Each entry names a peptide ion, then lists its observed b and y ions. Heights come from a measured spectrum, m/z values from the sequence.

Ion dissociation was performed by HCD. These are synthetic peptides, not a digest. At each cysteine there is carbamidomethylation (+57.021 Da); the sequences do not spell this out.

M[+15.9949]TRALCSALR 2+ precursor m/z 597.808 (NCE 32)
(175.1190,100) "y1"
(249.0903,6) "b2"
(288.2030,6) "y2"
(359.2401,6) "y3"
(405.1915,6) "b3"
(418.6913,8) "b7^2+"
(446.2722,18) "y4"
(454.2099,4) "b8^2+"
(473.7662,19) "y8^2+"
(524.2900,23) "y9^2+"
(589.3126,81) "b5"
(606.3028,37) "y5"
(719.3868,32) "y6"
(790.4240,60) "y7"
(836.3753,8) "b7"
(907.4124,40) "b8"
(1020.4965,23) "b9"

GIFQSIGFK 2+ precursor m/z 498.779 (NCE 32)
(147.1128,13) "y1"
(171.1128,23) "b2"
(294.1812,6) "y2"
(318.1812,4) "b3"
(351.2027,31) "y3"
(413.7265,20) "y7^2+"
(464.2867,11) "y4"
(551.3188,72) "y5"
(679.3774,39) "y6"
(826.4457,100) "y7"

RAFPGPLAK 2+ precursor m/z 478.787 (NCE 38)
(147.1128,18) "y1"
(218.1499,16) "y2"
(228.1455,1) "b2"
(236.6370,2) "b4^2+"
(265.1477,4) "b5^2+"
(313.6741,2) "b6^2+"
(331.2340,1) "y3"
(365.2183,1) "y7^2+"
(375.2139,10) "b3"
(428.2867,2) "y4"
(472.2667,1) "b4"
(485.3082,2) "y5"
(529.2881,100) "b5"
(582.3610,3) "y6"
(626.3409,3) "b6"
(729.4294,1) "y7"
(739.4250,13) "b7"
(810.4621,6) "b8"

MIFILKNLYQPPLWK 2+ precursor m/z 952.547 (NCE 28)
(147.1128,3) "y1"
(245.1318,16) "b2"
(333.1921,16) "y2"
(392.2002,39) "b3"
(505.2843,27) "b4"
(543.3289,9) "y4"
(618.3683,12) "b5"
(640.3817,100) "y5"
(643.8664,4) "y10^2+"
(681.3861,2) "b11^2+"
(700.4084,5) "y11^2+"
(756.9505,4) "y12^2+"
(768.4403,8) "y6"
(830.4847,12) "y13^2+"
(860.5063,9) "b7"
(879.4942,2) "b14^2+"
(931.5036,12) "y7"
(973.5903,10) "b8"
(1044.5876,8) "y8"
(1136.6537,6) "b9"
(1158.6306,28) "y9"
(1264.7123,24) "b10"
(1286.7256,23) "y10"
(1399.8097,14) "y11"
(1512.8937,2) "y12"
(1571.9019,4) "b13"
(1659.9622,2) "y13"

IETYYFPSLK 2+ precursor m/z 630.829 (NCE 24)
(147.1128,2) "y1"
(243.1339,66) "b2"
(260.1969,1) "y2"
(344.1816,15) "b3"
(347.2289,1) "y3"
(377.7103,1) "y6^2+"
(444.2816,22) "y4"
(459.2420,3) "y7^2+"
(507.2449,2) "b4"
(509.7658,7) "y8^2+"
(574.2871,1) "y9^2+"
(591.3501,20) "y5"
(670.3083,1) "b5"
(754.4134,39) "y6"
(817.3767,1) "b6"
(914.4294,1) "b7"
(917.4767,25) "y7"
(1018.5244,100) "y8"
(1114.5455,1) "b9"
(1147.5670,15) "y9"

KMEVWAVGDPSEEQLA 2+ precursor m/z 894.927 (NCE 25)
(203.1390,17) "y2"
(260.1427,2) "b2"
(331.1976,11) "y3"
(389.1853,7) "b3"
(460.2402,4) "y4"
(488.2537,26) "b4"
(557.2735,2) "b10^2+"
(589.2828,1) "y5"
(600.7896,1) "b11^2+"
(665.3108,6) "b12^2+"
(674.3331,28) "b5"
(729.8321,16) "b13^2+"
(745.3702,37) "b6"
(773.3676,36) "y7"
(793.8614,37) "b14^2+"
(844.4386,100) "b7"
(850.4034,39) "b15^2+"
(888.3945,3) "y8"
(901.4600,9) "b8"
(945.4160,21) "y9"
(1016.4870,51) "b9"
(1044.4844,11) "y10"
(1113.5398,1) "b10"
(1115.5215,7) "y11"
(1200.5718,6) "b11"
(1301.6008,4) "y12"
(1329.6144,9) "b12"
(1400.6692,1) "y13"
(1458.6570,5) "b13"
(1586.7156,1) "b14"

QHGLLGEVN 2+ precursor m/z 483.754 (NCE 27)
(133.0608,100) "y1"
(232.1292,26) "y2"
(266.1248,4) "b2"
(303.6715,1) "b6^2+"
(323.1462,2) "b3"
(361.1718,1) "y3"
(368.1928,8) "b7^2+"
(417.7271,3) "b8^2+"
(436.2303,6) "b4"
(549.3143,15) "b5"
(606.3358,7) "b6"
(735.3784,61) "b7"
(834.4468,50) "b8"